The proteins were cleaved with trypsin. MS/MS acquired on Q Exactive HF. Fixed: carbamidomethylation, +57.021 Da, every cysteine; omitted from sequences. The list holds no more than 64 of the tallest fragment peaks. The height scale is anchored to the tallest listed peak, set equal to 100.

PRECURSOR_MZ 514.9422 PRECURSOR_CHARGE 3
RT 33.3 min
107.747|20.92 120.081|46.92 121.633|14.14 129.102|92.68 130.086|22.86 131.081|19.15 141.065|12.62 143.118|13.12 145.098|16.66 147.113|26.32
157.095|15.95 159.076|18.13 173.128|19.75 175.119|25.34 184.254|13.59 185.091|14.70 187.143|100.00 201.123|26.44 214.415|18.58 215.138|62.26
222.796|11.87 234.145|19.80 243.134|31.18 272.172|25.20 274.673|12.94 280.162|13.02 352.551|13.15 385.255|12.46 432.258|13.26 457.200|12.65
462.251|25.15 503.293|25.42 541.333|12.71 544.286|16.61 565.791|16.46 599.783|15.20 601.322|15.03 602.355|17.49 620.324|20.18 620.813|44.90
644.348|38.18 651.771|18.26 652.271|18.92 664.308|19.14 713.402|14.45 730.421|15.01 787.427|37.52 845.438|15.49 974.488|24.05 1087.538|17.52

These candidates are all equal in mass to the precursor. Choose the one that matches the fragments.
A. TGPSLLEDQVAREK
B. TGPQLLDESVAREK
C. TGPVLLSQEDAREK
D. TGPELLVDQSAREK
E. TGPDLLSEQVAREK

The answer is A. b and y ions that find a matching peak: 10 for A, 6 for B, 5 for C, 5 for D and 7 for E.

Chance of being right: 0.99
Ion assignments: y1-H2O = 129.10; y1-NH3 = 130.09; a2 = 131.08; b2-H2O = 141.07; y1 = 147.11; b2 = 159.08; y3 = 432.26; y12³⁺ = 462.25; y4 = 503.29; y9²⁺ = 544.29; y5 = 602.36; y11²⁺ = 644.35; y6-NH3 = 713.40; y6 = 730.42; y7 = 845.44; y8 = 974.49